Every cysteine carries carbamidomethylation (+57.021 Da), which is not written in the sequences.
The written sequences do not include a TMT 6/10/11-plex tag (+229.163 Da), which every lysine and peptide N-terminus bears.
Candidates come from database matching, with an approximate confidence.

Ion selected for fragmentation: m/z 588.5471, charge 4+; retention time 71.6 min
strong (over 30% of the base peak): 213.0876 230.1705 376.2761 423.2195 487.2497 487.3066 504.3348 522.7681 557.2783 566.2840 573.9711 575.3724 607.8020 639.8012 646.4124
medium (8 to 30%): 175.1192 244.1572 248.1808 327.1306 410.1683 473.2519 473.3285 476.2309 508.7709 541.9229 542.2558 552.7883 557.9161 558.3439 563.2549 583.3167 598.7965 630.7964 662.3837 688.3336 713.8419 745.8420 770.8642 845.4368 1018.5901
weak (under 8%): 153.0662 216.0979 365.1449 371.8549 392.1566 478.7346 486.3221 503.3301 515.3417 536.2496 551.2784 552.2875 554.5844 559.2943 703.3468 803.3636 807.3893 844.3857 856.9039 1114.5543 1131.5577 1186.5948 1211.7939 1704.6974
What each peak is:
376.28  y1
504.33  y2
575.37  y3
646.41  y4
845.44  b5
423.22  b5 2+
487.25  b6 2+
522.77  b7 2+
1131.56  b8
566.28  b8 2+
639.80  b9 2+
688.33  b10 2+
745.84  b11 2+
486.32  y2-H2O
487.31  y2-NH3
244.16  y2-NH3 2+
558.34  y3-NH3
478.73  b6-NH3 2+
557.28  b8-H2O 2+
630.80  b9-H2O 2+
844.39  b13-H2O 2+
213.09  int PD
216.10  int NT
327.13  int PDN
230.17  intact tag
Best match: ERNTDQASM[Oxidation]PDNTAAQK
Confidence in the match: very strong, 99%
PTMs: oxidation on M9; Monoisotopic mass: 2350.1589 Da; Error: +0.2 ppm; Share of listed intensity explained: 67%; Backbone bonds with an ion: 11 of 16; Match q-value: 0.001

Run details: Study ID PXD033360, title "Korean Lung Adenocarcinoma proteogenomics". Species sampled: Homo sapiens. Experimental condition: material: lung tissue; clinical group: never-smoker lung adenocarcinoma without EGFR or ALK alteration; extract: tryptic peptides, high-pH reversed-phase fraction, global proteome; fraction: 10. Digestion enzyme: trypsin. MS2 spectra: HCD, acquired on Q Exactive.